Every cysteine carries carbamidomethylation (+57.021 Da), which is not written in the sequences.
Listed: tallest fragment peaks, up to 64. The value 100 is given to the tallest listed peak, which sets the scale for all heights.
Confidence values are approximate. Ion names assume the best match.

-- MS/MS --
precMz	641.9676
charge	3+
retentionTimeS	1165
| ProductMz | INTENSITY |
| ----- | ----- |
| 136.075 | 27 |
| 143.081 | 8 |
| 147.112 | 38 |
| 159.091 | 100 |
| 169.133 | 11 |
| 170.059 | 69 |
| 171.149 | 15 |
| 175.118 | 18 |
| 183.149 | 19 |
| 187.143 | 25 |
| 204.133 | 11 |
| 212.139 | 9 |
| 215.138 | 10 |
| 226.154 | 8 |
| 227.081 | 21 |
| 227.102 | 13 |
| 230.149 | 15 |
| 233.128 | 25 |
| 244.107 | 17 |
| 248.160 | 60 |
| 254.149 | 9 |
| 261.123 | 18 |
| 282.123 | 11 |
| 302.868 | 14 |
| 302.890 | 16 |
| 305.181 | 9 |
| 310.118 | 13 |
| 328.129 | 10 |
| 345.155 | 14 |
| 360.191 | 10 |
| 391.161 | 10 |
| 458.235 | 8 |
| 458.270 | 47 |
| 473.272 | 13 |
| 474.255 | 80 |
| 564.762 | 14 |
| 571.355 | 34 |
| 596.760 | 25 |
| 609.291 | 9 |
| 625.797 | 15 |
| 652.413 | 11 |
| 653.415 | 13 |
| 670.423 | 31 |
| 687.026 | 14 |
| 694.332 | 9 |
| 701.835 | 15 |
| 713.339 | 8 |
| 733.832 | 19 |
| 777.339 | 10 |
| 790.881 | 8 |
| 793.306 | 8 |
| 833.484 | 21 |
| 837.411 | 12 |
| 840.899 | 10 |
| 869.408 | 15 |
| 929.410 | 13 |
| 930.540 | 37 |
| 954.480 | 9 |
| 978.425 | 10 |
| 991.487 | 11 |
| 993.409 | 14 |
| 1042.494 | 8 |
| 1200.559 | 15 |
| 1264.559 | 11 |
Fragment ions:
- y1 +K, 147.112
- y2 +T, 248.160
- y4 +PQ(deam), 474.255
- y8, 991.487
- y10(2+) +CV, 625.797
- y12(2+) +TD, 733.832
- y14(2+) +TL, 840.899
- y15(2+) +G, 869.408
- b2 +WG, 244.107
- b3 +T, 345.155
- b4 +L, 458.235
- y2-18, 230.149
- y12-64(2+), 701.835
- y15-64(2+), 837.411
- W immonium, 159.091
Possible peptides:
1. WGTLTDCVVM(ox)RDPQ(deam)TK, 0.95
Modified residues: oxidation on M10 and deamidation on Q14; Matched intensity: 35%; Backbone bonds with an ion: 9 of 15; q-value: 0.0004

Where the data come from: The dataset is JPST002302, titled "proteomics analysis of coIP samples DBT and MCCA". The material is from Mus musculus. Sample conditions: treatment: anti-MCCA antibody pull-down. Protein cleavage by trypsin. MS/MS on Q Exactive, fragmentation by HCD.